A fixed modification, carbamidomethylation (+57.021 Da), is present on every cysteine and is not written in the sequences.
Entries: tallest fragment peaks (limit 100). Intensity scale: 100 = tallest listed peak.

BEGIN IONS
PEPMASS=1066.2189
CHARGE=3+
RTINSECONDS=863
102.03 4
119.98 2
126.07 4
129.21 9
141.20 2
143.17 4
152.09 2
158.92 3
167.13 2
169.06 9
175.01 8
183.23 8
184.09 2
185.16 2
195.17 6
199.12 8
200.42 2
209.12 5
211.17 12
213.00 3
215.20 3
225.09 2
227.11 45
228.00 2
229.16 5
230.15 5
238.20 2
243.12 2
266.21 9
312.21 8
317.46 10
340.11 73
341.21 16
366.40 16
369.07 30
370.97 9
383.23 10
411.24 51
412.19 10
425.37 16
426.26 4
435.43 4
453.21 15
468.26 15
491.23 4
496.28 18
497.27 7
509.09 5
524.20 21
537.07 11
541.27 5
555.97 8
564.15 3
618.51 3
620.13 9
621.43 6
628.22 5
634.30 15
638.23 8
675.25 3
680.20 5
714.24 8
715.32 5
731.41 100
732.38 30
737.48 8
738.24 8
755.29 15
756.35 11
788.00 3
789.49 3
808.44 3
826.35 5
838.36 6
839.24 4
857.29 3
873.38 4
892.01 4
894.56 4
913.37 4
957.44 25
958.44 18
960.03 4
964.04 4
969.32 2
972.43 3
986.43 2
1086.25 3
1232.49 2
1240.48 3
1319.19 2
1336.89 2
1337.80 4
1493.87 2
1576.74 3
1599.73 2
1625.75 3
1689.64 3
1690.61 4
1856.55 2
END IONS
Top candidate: IPELAPPASDSTVTKLDFDLEPEPPPAPPR
Confidence: high
Calculated mass: 3195.6340 Da | Mass error: +0.3 ppm | Matched intensity: 53% | Measured neutral mass: 3195.635 Da | Order not shown by the fragments: I1-P2, P7-A8, S9-V13, T14-K15, D17-E21, P22-E23, P26-A27
Labelled peaks: Imm-F (119.98), y1+ (175.01), y3++ (185.16), b2+ (211.17), b4++ (227.11), a3+ (312.21), b3+ (340.11), y7++ (366.40), y3+ (369.07), b4+ (453.21), a5+ or b10++ (496.28), b5+ (524.20), y5+ (537.07), b6+ (621.43), y6+ (634.30), y7-NH3+ (714.24), y7-NH3+ iso1 (715.32), y7+ (731.41), y7+ iso1 (732.38), b8+ (789.49), y9+ (957.44), y9+ iso1 (958.44), y17++ (960.03), y14+ (1576.74), y15+ (1689.64)

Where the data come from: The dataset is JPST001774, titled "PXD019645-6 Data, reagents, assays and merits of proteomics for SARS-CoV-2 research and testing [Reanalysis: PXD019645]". The proteins were cleaved with trypsin. What were the spectra measured on? Orbitrap Fusion Lumos. Fragment masses are of low resolution, good to about 0.5 m/z.